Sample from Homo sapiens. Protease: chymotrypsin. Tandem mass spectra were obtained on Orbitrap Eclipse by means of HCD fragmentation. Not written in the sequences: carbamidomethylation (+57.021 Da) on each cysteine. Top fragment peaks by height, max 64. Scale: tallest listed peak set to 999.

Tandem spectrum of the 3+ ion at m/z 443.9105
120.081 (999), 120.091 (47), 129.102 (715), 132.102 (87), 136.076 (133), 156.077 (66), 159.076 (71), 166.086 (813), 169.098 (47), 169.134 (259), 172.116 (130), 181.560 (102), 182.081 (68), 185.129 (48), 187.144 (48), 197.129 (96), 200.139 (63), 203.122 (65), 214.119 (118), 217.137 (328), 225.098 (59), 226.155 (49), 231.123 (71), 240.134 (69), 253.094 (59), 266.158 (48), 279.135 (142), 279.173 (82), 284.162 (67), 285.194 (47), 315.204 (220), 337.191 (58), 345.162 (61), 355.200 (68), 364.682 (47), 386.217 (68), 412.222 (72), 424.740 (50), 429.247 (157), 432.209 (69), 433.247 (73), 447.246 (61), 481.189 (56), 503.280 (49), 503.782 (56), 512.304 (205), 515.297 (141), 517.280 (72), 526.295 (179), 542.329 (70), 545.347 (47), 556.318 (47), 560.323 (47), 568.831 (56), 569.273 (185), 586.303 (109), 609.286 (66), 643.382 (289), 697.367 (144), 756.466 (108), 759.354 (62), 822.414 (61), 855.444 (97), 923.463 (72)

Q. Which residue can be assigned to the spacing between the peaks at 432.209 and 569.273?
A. Difference 137.064, in line with histidine (H) (residue mass 137.059).

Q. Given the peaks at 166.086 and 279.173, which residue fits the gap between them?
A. For a gap of 113.087, the match is leucine or isoleucine (L/I), with residue mass 113.084.

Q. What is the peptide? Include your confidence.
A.
  KTSDHKPVSALF (prob. 99%)

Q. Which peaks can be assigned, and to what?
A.
imm F 120.081
y1 166.086
b5 569.273
b6 697.367
y2 279.173
b10-H2O++ 517.280
b4 432.209
int(PVSA) 355.200
int(PVS) 284.162
b8++ 447.246

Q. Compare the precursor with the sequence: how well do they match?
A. The expected m/z is 443.9102, making the error +0.6 ppm.